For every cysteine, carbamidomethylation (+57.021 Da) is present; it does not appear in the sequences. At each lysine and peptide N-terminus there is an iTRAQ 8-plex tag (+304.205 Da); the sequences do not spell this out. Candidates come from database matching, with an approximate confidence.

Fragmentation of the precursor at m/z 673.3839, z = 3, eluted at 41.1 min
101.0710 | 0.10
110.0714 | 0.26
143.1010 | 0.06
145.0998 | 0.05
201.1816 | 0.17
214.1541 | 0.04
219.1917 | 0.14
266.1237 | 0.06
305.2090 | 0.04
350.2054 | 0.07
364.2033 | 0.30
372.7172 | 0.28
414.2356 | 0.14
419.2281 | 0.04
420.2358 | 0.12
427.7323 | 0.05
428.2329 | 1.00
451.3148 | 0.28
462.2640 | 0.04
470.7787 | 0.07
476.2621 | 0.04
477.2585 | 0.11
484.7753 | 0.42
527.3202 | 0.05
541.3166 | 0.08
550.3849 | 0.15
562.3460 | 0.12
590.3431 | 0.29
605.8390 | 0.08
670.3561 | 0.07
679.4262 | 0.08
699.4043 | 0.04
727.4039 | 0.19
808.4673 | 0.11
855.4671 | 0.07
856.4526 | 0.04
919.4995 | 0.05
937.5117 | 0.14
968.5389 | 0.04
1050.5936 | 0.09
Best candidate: DGIHQLIEEEVK (99%)
Modifications: only the fixed ones
Calculated mass: 2017.1305 Da
Precursor error: -0.3 ppm
Explained intensity: 79%
Cleavages seen: 11 of 11
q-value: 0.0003
Protein match: palmitoyl-protein hydrolase (C7M84_018340, A0A423SHU2)
Protein's organism: Penaeus vannamei
Precursor neutral mass: 2017.130 Da
Stretches of unproven order: none
Peak assignments:
  101.0710 immonium Q
  110.0714 immonium H
  266.1237 int(HQ)
  305.2090 cleaved tag
  364.2033 b4^2+
  419.2281 b5-H2O^2+
  420.2358 b1
  428.2329 b5^2+
  451.3148 y1
  476.2621 b6-NH3^2+
  477.2585 b2
  484.7753 b6^2+
  541.3166 b7^2+
  550.3849 y2
  562.3460 a3
  590.3431 b3
  605.8390 b8^2+
  670.3561 b9^2+
  679.4262 y3
  699.4043 a4
  727.4039 b4
  808.4673 y4
  855.4671 b5
  919.4995 y5-H2O
  937.5117 y5
  968.5389 b6
  1050.5936 y6

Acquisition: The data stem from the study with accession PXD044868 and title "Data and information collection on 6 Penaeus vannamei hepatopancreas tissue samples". Taxon: Penaeus vannamei. Conditions of this sample: material: hepatopancreas; treatment: white spot syndrome virus infection; time: 12 h post infection. Digestion of the proteins employed trypsin. Spectra were acquired on Q Exactive HF.